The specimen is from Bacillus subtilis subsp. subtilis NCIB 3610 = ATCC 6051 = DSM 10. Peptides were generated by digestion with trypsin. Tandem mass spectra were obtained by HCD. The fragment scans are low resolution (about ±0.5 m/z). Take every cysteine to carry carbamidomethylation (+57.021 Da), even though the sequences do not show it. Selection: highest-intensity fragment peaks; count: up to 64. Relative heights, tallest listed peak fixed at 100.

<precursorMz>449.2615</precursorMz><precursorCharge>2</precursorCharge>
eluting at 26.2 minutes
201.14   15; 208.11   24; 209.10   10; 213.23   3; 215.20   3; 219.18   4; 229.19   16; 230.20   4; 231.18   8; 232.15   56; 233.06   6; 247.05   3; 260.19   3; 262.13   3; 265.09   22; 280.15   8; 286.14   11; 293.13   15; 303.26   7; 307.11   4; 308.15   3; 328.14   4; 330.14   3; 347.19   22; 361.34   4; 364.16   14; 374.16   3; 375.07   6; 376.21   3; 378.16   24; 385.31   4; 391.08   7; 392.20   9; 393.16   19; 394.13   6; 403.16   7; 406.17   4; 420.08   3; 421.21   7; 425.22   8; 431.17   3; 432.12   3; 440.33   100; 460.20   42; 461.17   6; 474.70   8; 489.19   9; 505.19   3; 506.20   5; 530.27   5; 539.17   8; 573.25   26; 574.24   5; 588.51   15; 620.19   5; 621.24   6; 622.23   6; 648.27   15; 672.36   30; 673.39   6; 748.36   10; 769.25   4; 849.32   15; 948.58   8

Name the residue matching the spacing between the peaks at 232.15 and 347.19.
The separation is 115.04, consistent with aspartate (D) at residue mass 115.03.

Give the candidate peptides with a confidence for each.
QPVIIDGR
Reliability: 0.99

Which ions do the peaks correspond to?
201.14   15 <unknown>; 208.11   24 <b2-H2O>; 209.10   10 <unknown>; 213.23   3 <unknown>; 215.20   3 <unknown>; 219.18   4 <unknown>; 229.19   16 <unknown>; 230.20   4 <unknown>; 231.18   8 <unknown>; 232.15   56 <y2>; 233.06   6 <unknown>; 247.05   3 <unknown>; 260.19   3 <unknown>; 262.13   3 <unknown>; 265.09   22 <unknown>; 280.15   8 <unknown>; 286.14   11 <unknown>; 293.13   15 <unknown>; 303.26   7 <unknown>; 307.11   4 <b3-H2O>; 308.15   3 <unknown>; 328.14   4 <unknown>; 330.14   3 <y3-NH3>; 347.19   22 <y3>; 361.34   4 <unknown>; 364.16   14 <unknown>; 374.16   3 <unknown>; 375.07   6 <unknown>; 376.21   3 <unknown>; 378.16   24 <unknown>; 385.31   4 <unknown>; 391.08   7 <unknown>; 392.20   9 <unknown>; 393.16   19 <unknown>; 394.13   6 <unknown>; 403.16   7 <unknown>; 406.17   4 <unknown>; 420.08   3 <unknown>; 421.21   7 <b4-NH3>; 425.22   8 <unknown>; 431.17   3 <unknown>; 432.12   3 <unknown>; 440.33   100 <parent-H2O^2>; 460.20   42 <y4>; 461.17   6 <y4 M+1>; 474.70   8 <unknown>; 489.19   9 <unknown>; 505.19   3 <unknown>; 506.20   5 <unknown>; 530.27   5 <unknown>; 539.17   8 <unknown>; 573.25   26 <y5>; 574.24   5 <y5 M+1>; 588.51   15 <unknown>; 620.19   5 <unknown>; 621.24   6 <unknown>; 622.23   6 <unknown>; 648.27   15 <b6-H2O>; 672.36   30 <y6>; 673.39   6 <y6 M+1>; 748.36   10 <unknown>; 769.25   4 <unknown>; 849.32   15 <unknown>; 948.58   8 <unknown>

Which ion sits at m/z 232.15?
The m/z 232.15 peak is y2, meaning the last 2 residues (GR), charge 1+.

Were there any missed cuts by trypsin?
Zero missed sites.